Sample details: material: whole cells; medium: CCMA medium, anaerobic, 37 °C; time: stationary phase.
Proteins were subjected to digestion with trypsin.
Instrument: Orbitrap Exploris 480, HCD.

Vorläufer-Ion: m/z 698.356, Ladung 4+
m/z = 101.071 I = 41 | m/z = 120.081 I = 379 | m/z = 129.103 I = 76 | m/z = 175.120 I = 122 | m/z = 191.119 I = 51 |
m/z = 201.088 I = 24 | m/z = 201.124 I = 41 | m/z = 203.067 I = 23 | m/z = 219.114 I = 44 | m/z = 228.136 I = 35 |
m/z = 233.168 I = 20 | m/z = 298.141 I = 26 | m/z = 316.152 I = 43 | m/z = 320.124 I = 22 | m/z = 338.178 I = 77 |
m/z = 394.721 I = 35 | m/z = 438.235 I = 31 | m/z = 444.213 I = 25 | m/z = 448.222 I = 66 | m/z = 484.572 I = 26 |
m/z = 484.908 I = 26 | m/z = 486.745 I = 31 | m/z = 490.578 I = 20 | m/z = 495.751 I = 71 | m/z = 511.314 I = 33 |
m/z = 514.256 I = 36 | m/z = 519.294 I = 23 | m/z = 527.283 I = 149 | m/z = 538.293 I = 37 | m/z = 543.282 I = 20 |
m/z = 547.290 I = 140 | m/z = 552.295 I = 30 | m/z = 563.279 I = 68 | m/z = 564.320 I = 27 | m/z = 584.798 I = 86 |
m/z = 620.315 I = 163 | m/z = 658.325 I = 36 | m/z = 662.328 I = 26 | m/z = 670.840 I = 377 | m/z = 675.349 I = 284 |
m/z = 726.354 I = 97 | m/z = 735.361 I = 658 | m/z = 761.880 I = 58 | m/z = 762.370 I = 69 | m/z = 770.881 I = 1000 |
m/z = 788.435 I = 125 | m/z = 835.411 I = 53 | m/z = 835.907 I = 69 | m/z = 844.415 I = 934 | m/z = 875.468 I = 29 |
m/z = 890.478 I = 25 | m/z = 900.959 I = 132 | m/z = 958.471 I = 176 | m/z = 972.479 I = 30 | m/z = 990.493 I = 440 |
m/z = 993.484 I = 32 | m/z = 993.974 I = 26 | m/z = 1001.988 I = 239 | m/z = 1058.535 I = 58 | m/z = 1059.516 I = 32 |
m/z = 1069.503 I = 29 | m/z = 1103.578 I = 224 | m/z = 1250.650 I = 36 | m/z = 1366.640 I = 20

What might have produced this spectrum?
{"KDGFVQISDIFAETADQEREHAKR": 0.99}

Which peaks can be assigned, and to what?
101.071 -> imm. Q, 120.081 -> imm. F, 175.120 -> y1, 191.119 -> int(FA-CO), 201.088 -> int(AE), 201.124 -> int(IS), 203.067 -> int(SD), 219.114 -> int(FA), 228.136 -> int(VQ), 298.141 -> int(ISD-H2O), 316.152 -> int(ISD), 320.124 -> int(DGF), 338.178 -> b6^2, 394.721 -> b7^2, 438.235 -> b8^2, 444.213 -> int(QISD), 448.222 -> b4, 486.745 -> b9-H2O^2, 490.578 -> y12^3, 495.751 -> b9^2, 511.314 -> y4, 514.256 -> y13^3, 519.294 -> a5, 527.283 -> y8^2, 543.282 -> b10-H2O^2, 547.290 -> b5, 552.295 -> b10^2, 563.279 -> y14^3, 584.798 -> y9^2, 620.315 -> y10^2, 658.325 -> b6-NH3, 662.328 -> y11-NH3^2, 670.840 -> y11^2, 675.349 -> b6, 726.354 -> y12-H2O^2, 735.361 -> y12^2, 761.880 -> y13-H2O^2, 762.370 -> y13-NH3^2, 770.881 -> y13^2, 788.435 -> b7, 835.411 -> y14-H2O^2, 835.907 -> y14-NH3^2, 844.415 -> y14^2, 875.468 -> b8, 900.959 -> y15^2, 958.471 -> y16^2, 972.479 -> b9-H2O, 990.493 -> b9, 1001.988 -> y17^2, 1058.535 -> y18^2, 1103.578 -> b10, 1250.650 -> b11